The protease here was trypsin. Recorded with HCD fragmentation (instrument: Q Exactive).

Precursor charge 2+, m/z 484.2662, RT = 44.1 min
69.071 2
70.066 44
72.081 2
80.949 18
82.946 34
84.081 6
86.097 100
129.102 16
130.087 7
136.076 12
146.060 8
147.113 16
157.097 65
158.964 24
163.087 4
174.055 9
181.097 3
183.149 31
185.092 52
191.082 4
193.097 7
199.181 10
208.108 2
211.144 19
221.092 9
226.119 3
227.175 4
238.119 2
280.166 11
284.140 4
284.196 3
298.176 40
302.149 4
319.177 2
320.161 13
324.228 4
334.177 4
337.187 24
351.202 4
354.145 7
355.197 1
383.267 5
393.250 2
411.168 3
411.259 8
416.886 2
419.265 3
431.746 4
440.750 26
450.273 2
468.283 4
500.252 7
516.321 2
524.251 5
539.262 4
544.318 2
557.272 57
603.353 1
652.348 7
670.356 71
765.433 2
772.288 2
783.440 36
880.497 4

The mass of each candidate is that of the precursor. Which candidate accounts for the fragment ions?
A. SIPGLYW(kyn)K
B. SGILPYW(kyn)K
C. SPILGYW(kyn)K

C = SPILGYW(kyn)K. Per candidate, the matched b and y ions number 9 for A, 6 for B and 12 for C.

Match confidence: very likely, 90%
Fragment matches: y1 147.113; y2 337.187; y3 500.252; y4 557.272; y5 670.356; y6 783.440; y7 880.497; y7++ 440.750; b2 185.092; b3 298.176; b4 411.259; b5 468.283; y1-H2O 129.102; y1-NH3 130.087; y2-H2O 319.177; y2-NH3 320.161; y4-H2O 539.262; b3-H2O 280.166; b4-H2O 393.250; b5-H2O 450.273; a2 157.097; a4 383.267; internal PI-CO 183.149; internal GY-CO 193.097; internal IL-CO 199.181; internal PI 211.144; internal GY 221.092; internal IL 227.175; internal ILG 284.196; internal PIL 324.228; internal LGY 334.177; internal YW(kyn) 354.145; internal GYW(kyn) 411.168; internal LGYW(kyn) 524.251; immonium P 70.066; immonium K-NH3 84.081; immonium L/I 86.097; immonium Y 136.076